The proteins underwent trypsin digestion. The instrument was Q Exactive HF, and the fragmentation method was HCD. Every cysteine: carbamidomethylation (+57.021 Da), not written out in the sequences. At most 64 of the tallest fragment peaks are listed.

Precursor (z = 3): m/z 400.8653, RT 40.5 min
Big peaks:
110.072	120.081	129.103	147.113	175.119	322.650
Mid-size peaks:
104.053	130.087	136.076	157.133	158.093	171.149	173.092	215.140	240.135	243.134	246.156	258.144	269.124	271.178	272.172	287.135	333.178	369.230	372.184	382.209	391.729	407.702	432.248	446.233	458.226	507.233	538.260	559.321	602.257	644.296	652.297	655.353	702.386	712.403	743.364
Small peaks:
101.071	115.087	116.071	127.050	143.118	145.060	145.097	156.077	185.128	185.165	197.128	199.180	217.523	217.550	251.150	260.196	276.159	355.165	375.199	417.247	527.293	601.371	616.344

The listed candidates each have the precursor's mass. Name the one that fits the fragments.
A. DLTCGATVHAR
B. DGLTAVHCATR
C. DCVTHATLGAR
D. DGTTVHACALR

B: DGLTAVHCATR. Looking at matched b and y ions, we get 2 for A, 8 for B, 2 for C and 1 for D.

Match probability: 99%
Marked peaks: 175.119 (y1), 507.233 (y4), 644.296 (y5), 322.650 (y5^2), 743.364 (y6), 372.184 (y6^2), 407.702 (y7^2), 458.226 (b5), 158.093 (y1-NH3), 145.060 (a2), 258.144 (a3), 110.072 (imm(H))
Probably co-isolated: LREQQLVGEK, 3+, precursor 400.56. Ions: 147.113 (y1), 333.178 (y3), 432.248 (y4), 527.293 (b4), 655.353 (b5)